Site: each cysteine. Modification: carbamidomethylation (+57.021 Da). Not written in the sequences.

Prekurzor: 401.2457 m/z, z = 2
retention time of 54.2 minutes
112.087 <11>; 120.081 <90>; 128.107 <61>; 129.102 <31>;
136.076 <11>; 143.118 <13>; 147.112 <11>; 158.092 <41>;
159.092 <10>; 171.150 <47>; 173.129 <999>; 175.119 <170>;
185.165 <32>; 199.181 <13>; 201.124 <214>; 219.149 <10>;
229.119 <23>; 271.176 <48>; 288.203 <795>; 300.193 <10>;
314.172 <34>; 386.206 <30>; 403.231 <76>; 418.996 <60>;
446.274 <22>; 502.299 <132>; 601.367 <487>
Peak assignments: y1 +R 175.12 | y2 +L 288.20 | y3 +D 403.23 | y4 +V 502.30 | y5 +V 601.37 | b2 +SI 201.12 | b3 +V 300.19 | y1-NH3 158.09 | y2-NH3 271.18 | y3-NH3 386.21 | a2 173.13 | DL internal 229.12 | VVD internal 314.17 | Imm-R-NH3 112.09
Proposed peptide: SIVVDLR
How sure: 0.99
Modifications: none
Taxon: Solanum lycopersicum
Precursor neutral mass: 800.477 Da

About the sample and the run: Organism of origin: Solanum lycopersicum. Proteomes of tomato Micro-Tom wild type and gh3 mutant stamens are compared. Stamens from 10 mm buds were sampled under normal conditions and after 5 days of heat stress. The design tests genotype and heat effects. Sample details: strain: Micro-Tom; material: stamens from 10 mm floral buds. Protein cleavage by trypsin. Spectrometer: Q Exactive.